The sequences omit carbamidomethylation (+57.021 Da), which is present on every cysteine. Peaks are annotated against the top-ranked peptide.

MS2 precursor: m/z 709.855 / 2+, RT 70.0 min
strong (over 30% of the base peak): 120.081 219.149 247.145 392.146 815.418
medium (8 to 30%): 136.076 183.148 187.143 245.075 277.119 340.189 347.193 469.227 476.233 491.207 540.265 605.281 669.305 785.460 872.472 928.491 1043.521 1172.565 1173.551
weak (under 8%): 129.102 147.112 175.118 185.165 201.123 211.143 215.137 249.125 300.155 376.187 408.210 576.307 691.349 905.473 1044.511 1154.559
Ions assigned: {"815.42": "y7", "219.15": "a2", "120.08": "F immonium", "247.15": "b2", "392.15": "internal FED", "1172.57": "y10", "491.21": "b4", "476.23": "y4", "1043.52": "y9", "605.28": "y5", "540.27": "internal PIEEA", "669.31": "internal PIEEAE", "469.23": "internal PIEE", "928.49": "y8", "277.12": "internal FE", "183.15": "internal IP-CO", "245.08": "internal ED", "347.19": "y3", "340.19": "internal PIE", "211.14": "internal IP", "129.10": "y1-H2O", "147.11": "y1", "408.21": "y7 2+", "249.13": "internal FE-CO", "376.19": "b3", "1154.56": "y10-H2O"}
Likeliest peptide: VFEDIPIEEAEK [secure, 99%]
Monoisotopic mass: 1417.6977 Da | Cleavages seen: 8 of 11 | Order not shown by the fragments: V1-F2, P6-I7, A10-E11

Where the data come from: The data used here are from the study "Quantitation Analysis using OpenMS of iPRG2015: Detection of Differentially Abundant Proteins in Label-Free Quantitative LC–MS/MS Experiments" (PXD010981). Sampled organism(s): Saccharomyces cerevisiae. Yeast tryptic digest (200 ng) spiked with six protein digests; reduced, iodoacetamide-alkylated, trypsin digested; 110 min C18 nanoLC gradient on Easy-nLC 1000; Q Exactive DDA top-10 HCD, profile mode. Protease used: trypsin. Which instrument and fragmentation? Q Exactive and HCD.